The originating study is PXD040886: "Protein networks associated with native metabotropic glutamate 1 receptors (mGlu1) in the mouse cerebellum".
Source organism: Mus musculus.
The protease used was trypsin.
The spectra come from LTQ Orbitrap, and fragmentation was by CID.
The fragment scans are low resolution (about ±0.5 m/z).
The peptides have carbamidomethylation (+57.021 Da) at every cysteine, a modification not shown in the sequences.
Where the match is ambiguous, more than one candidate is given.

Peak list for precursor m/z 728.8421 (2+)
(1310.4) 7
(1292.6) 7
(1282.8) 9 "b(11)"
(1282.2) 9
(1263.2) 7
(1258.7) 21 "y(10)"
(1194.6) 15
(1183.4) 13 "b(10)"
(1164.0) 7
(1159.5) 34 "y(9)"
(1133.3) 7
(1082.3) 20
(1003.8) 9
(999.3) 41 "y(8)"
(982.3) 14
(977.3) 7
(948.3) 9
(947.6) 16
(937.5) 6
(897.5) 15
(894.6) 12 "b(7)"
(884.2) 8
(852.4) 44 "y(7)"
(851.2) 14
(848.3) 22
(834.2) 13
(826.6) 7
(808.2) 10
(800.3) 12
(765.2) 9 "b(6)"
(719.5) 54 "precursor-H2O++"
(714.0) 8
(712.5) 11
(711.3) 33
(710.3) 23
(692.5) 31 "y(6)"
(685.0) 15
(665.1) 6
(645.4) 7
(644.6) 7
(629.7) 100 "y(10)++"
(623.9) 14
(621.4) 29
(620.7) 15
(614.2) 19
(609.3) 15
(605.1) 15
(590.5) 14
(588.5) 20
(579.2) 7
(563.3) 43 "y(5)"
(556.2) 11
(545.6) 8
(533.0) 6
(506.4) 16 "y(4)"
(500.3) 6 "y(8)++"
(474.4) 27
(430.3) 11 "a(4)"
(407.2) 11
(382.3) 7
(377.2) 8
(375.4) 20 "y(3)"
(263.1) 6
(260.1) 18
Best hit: VVVCFCEGMTVR, 0.99
PTMs: only the fixed ones | Chemical formula: C61H101N17O18S3 | Calculated monoisotopic mass: 1455.6673 Da | Cleavages seen: 10 of 11 | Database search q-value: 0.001 | Protein match: Metabotropic glutamate receptor 1 (Grm1, P97772) | Protein positions: 286-297 | Protein's organism: Mus musculus | Observed mass: 1455.670 Da